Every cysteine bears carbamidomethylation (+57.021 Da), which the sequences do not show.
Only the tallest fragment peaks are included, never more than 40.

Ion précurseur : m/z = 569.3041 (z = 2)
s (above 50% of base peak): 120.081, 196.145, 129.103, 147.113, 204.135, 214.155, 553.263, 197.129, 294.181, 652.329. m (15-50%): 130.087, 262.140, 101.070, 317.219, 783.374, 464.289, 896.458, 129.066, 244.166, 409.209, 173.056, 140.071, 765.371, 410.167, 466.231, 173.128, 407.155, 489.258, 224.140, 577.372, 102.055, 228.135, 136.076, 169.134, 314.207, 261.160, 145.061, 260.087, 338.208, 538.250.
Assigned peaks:
m/z 147.11: y1 +K
m/z 262.14: y2 +D
m/z 409.21: y3 +F
m/z 466.23: y4 +G
m/z 553.26: y5 +S
m/z 652.33: y6 +V
m/z 783.37: y7 +M
m/z 896.46: y8 +L
m/z 129.10: y1-H2O
m/z 130.09: y1-NH3
m/z 224.14: b2-H2O
m/z 338.21: b3-NH3
m/z 101.07: a1
m/z 214.16: a2
m/z 145.06: int SG
m/z 407.16: int SGFD
m/z 120.08: F immonium
Candidates:
#1 QILMVSGFDK | 0.80
#2 QLLMVSGFDK | 0.15
These differ only by I and L, which have the same mass.
Precursor neutral mass: 1136.594 Da

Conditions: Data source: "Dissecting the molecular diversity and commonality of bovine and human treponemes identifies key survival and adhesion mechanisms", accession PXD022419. Sample conditions: organism: Treponema pedis; material: cell pellet. The digestion used trypsin. The spectra were recorded on Q Exactive.